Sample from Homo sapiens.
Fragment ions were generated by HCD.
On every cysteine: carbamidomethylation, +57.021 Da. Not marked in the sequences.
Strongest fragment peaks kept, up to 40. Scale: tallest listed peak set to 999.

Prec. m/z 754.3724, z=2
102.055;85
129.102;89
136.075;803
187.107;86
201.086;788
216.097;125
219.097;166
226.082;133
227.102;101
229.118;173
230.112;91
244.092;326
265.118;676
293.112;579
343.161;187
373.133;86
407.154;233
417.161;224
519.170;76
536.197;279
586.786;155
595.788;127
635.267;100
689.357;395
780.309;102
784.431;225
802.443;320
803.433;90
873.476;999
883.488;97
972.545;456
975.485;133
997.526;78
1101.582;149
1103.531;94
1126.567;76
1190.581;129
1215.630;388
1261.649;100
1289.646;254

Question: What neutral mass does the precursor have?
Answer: 1506.730 Da, found by subtracting 1.00728 from the m/z and multiplying the difference by 2.

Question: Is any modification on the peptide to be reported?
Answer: No, none.

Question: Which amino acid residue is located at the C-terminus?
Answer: It is alanine (A).

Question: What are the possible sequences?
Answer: YENEVALRQSVEA - 99%

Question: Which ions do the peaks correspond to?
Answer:
  102.06 immonium E
  136.08 immonium Y
  187.11 int(SV)
  201.09 y2-H2O
  216.10 int(QS)
  219.10 y2
  226.08 int(EN-H2O)
  229.12 int(EV)
  244.09 int(EN)
  265.12 a2
  293.11 b2
  343.16 int(NEV)
  373.13 int(ENE)
  407.15 b3
  519.17 b4-NH3
  536.20 b4
  586.79 b10-H2O++
  595.79 b10++
  635.27 b5
  689.36 y6
  784.43 y7-H2O
  802.44 y7
  873.48 y8
  972.55 y9
  975.49 b8
  1101.58 y10
  1190.58 b10
  1215.63 y11
  1261.65 a11
  1289.65 b11

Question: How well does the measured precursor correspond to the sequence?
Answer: Referenced to the computed m/z of 754.3730, the error is -0.8 ppm.

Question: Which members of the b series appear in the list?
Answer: b2, b3, b4, b5, b8, b10 and b11.

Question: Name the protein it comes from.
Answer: Keratin, type I cytoskeletal 10 (KRT10, P13645), residues 238 to 250.

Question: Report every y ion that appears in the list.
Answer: y2, y6, y7, y8, y9, y10 and y11.